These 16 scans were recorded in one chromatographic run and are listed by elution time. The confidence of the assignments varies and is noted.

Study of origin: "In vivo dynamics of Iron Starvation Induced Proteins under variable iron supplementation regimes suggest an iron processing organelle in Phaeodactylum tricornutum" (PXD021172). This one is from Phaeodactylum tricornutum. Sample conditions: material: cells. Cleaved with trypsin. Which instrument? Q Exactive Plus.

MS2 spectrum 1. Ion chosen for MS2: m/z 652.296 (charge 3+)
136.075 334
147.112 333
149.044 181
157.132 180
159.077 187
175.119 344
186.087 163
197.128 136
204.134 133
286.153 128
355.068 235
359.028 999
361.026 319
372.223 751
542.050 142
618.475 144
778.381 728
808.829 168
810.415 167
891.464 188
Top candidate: unassigned

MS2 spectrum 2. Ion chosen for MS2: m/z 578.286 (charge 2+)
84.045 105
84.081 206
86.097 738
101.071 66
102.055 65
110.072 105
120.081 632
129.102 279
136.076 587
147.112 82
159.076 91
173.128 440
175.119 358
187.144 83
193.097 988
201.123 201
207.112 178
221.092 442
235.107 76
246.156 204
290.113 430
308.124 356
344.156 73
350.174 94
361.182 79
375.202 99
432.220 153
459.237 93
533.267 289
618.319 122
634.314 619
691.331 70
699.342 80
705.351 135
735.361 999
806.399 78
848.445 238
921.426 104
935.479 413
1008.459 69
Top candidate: not identified
Several fragments fit a peptide of similar m/z: FSDTSGLSDAR (2+), giving y1+ 175.119, b2+ 235.107, y2+ 246.156, y3+ 361.182, y6+ 618.319, y7+ 705.351, y8+ 806.399, y9+ 921.426, y10+ 1008.459

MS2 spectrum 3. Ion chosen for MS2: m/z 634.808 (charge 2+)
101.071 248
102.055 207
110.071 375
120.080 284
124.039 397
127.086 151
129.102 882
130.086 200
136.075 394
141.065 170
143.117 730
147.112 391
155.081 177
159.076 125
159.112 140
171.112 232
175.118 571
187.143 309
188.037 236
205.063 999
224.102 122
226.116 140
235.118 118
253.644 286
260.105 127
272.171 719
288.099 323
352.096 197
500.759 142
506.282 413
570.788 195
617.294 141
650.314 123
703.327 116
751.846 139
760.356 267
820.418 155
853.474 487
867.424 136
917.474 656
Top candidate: unidentified

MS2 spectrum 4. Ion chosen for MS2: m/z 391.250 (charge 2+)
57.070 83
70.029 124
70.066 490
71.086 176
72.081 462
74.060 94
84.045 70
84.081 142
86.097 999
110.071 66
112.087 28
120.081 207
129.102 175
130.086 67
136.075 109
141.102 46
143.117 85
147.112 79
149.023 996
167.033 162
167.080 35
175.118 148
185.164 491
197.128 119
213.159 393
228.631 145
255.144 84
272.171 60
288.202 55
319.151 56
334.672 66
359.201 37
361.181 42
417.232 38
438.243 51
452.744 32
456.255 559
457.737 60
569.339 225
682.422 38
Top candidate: VLLPSPR
Certainty: 95%
Mods: none | Monoisotopic mass: 780.4858 Da | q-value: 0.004 | Residues whose order the peaks leave open: none
Ions assigned:
m/z 175.118: y1+
m/z 272.171: y2+
m/z 359.201: y3+
m/z 456.255: y4+
m/z 228.631: y4++
m/z 569.339: y5+
m/z 682.422: y6+
m/z 213.159: b2+
m/z 255.144: y2-NH3+
m/z 438.243: y4-H2O+
m/z 185.164: a2+
m/z 70.066: imm. P
m/z 72.081: imm. V
m/z 86.097: imm. L/I
m/z 112.087: imm. R-NH3

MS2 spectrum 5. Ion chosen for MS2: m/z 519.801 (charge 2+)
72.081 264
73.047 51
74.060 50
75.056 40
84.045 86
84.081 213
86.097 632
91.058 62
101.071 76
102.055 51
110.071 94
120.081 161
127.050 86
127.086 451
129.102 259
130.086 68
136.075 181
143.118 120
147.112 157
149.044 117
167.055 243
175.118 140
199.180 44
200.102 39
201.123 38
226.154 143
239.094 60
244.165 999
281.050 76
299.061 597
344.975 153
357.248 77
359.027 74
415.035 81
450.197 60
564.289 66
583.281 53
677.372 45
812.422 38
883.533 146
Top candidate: ILAISPGPDR
Certainty: 30%
Alternative assignments: RPAELDLPK (20%); other (50%)
Ions assigned under the best match:
m/z 175.118: y1+
m/z 812.422: y8+
m/z 199.180: a2+
m/z 86.097: imm. L/I

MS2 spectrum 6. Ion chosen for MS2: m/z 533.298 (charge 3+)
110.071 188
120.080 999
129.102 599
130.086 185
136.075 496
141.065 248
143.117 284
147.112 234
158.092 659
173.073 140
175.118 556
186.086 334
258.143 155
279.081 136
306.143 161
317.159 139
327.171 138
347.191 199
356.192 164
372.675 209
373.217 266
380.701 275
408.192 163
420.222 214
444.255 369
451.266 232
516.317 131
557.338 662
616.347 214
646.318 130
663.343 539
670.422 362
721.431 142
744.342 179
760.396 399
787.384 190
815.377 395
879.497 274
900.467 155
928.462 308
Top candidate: none found

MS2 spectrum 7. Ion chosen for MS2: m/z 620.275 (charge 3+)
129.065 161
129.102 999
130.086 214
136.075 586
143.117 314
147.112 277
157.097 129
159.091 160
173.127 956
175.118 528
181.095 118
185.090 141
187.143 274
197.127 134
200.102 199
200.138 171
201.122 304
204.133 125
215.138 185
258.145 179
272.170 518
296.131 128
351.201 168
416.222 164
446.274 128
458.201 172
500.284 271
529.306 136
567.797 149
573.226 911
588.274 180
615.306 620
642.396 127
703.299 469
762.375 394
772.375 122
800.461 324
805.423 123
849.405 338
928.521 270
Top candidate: no peptide assigned

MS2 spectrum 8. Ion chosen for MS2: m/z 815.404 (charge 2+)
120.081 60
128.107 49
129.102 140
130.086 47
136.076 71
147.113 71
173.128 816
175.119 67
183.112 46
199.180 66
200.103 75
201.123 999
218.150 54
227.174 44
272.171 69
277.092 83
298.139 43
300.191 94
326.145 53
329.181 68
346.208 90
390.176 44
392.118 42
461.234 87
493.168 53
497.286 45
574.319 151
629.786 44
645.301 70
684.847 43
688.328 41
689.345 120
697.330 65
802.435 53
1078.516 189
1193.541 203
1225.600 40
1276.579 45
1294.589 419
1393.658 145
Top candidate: unknown

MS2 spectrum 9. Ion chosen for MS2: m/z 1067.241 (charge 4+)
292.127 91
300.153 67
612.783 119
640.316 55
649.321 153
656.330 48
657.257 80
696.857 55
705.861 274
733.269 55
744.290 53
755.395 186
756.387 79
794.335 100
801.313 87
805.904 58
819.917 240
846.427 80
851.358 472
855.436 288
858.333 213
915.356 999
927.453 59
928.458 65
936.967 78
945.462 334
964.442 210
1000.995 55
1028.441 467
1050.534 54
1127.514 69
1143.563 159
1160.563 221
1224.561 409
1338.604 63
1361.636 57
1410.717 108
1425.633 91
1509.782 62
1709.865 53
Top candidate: no peptide assigned

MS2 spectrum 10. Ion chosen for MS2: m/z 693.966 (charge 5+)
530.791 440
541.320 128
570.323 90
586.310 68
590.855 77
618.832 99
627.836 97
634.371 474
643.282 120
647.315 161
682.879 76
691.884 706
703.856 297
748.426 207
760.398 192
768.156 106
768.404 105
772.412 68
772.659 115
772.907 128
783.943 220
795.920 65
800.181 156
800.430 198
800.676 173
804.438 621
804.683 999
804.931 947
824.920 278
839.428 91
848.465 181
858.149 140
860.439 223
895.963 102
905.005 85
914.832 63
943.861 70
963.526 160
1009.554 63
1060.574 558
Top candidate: none found

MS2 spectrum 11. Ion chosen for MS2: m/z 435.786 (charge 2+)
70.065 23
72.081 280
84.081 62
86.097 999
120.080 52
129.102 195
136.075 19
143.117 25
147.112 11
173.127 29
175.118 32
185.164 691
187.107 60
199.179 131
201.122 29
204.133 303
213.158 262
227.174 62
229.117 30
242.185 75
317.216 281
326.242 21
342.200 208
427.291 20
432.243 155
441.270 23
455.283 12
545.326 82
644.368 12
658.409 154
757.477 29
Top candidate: LLIVDLGK
Certainty: 80%
Alternative assignments: LLVIDLGK (15%)
Ions assigned under the best match:
m/z 147.112: y1+
m/z 204.133: y2+
m/z 317.216: y3+
m/z 432.243: y4+
m/z 757.477: y7+
m/z 227.174: b2+
m/z 129.102: y1-H2O+
m/z 187.107: y2-NH3+
m/z 199.179: a2+
m/z 185.164: IV-CO internal
m/z 201.122: DL-CO internal
m/z 213.158: IV internal
m/z 229.117: DL internal
m/z 326.242: LIV internal
m/z 441.270: LIVD internal
m/z 72.081: imm. V
m/z 84.081: imm. K-NH3
m/z 86.097: imm. L/I

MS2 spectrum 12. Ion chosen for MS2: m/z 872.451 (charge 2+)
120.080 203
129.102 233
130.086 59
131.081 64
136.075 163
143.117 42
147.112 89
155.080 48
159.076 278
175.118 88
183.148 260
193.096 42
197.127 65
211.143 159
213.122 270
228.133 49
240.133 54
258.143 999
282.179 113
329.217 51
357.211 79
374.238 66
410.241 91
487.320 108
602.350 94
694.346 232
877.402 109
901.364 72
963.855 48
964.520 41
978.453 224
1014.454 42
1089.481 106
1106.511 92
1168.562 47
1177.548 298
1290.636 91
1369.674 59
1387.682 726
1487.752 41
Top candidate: TVGITTPPVQC(+57.02)TDGGIK
Certainty: 55%
Alternative assignments: other (45%)
Ions assigned:
m/z 147.112: y1+
m/z 374.238: y4+
m/z 258.143: b3+
m/z 129.102: y1-H2O+
m/z 130.086: y1-NH3+
m/z 357.211: y4-NH3+
m/z 240.133: b3-H2O+
m/z 228.133: GGI internal

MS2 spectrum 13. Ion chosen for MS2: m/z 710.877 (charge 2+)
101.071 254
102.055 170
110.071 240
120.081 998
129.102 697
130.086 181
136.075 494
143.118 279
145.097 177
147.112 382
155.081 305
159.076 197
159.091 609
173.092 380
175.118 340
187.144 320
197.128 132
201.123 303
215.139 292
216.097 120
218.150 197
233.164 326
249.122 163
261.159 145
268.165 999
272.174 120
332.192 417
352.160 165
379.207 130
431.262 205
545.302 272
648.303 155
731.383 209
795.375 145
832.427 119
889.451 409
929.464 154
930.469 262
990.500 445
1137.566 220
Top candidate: unidentified

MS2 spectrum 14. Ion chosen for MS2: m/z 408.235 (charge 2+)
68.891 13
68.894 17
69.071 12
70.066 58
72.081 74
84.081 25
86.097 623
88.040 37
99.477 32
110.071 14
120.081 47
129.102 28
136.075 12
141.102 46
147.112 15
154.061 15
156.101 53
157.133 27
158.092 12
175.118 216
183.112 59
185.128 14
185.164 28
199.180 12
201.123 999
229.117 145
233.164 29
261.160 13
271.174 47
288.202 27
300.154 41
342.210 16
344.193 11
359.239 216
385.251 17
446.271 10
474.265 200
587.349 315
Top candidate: DILDAIR
Certainty: 85%
Alternative assignments: other (15%)
Mods: none | Monoisotopic mass: 814.4549 Da | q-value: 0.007 | Residues whose order the peaks leave open: D1-I2
Ions assigned:
m/z 175.118: y1+
m/z 288.202: y2+
m/z 359.239: y3+
m/z 474.265: y4+
m/z 587.349: y5+
m/z 229.117: b2+
m/z 158.092: y1-NH3+
m/z 271.174: y2-NH3+
m/z 342.210: y3-NH3+
m/z 88.040: a1+
m/z 201.123: a2+
m/z 157.133: AI-CO internal
m/z 185.128: AI internal
m/z 300.154: LDA internal
m/z 86.097: imm. L/I

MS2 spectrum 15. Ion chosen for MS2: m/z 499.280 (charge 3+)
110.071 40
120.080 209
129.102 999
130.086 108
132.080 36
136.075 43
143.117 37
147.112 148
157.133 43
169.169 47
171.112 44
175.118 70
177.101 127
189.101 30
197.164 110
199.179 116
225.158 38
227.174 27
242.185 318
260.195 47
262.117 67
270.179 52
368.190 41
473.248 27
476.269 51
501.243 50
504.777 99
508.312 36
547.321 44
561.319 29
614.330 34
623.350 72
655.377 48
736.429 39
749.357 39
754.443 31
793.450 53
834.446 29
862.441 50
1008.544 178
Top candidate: no reliable match

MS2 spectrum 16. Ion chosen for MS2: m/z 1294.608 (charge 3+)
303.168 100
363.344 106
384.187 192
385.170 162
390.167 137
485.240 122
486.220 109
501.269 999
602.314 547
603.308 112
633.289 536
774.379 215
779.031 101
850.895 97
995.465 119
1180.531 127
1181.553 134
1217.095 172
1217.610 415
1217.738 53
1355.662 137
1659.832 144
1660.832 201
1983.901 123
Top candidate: no confident match